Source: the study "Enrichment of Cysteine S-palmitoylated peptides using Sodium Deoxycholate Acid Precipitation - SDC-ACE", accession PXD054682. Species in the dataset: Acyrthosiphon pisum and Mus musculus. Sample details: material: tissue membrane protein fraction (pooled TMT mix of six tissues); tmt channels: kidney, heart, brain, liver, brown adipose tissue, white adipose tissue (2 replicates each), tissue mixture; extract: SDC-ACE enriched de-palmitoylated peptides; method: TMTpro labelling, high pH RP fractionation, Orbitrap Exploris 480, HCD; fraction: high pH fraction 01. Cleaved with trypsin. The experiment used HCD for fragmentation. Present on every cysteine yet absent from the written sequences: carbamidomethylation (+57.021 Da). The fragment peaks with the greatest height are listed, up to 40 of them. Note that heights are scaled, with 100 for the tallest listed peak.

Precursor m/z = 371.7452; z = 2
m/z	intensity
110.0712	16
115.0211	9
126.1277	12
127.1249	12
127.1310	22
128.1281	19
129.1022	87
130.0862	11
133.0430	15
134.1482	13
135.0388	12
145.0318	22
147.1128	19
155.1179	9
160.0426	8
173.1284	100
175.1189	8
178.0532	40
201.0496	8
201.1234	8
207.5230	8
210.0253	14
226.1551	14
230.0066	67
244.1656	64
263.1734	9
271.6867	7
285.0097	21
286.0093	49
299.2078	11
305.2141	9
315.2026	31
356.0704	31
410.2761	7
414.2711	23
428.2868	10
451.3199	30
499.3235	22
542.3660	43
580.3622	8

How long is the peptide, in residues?
7 residues in total.

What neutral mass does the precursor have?
Neutral mass = 2 × (m/z − 1.00728) = 741.476 Da.

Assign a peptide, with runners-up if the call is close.
SLKVAPK
Confidence: 99%

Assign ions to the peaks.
{"a2": 173.1284, "y1-H2O": 129.1022, "y2": 244.1656, "y5": 542.3660, "y3": 315.2026, "y4": 414.2711, "b5": 499.3235, "y1": 147.1128, "y2-H2O": 226.1551, "int KVA": 299.2078, "y1-NH3": 130.0862, "b4": 428.2868, "y5-NH3++": 263.1734, "b2": 201.1234, "b4-H2O": 410.2761, "y5++": 271.6867}

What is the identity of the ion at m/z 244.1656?
That's y2 at m/z 244.1656, in other words the last 2 residues (PK), charge 1+.

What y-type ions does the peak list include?
y1, y2, y3, y4 and y5.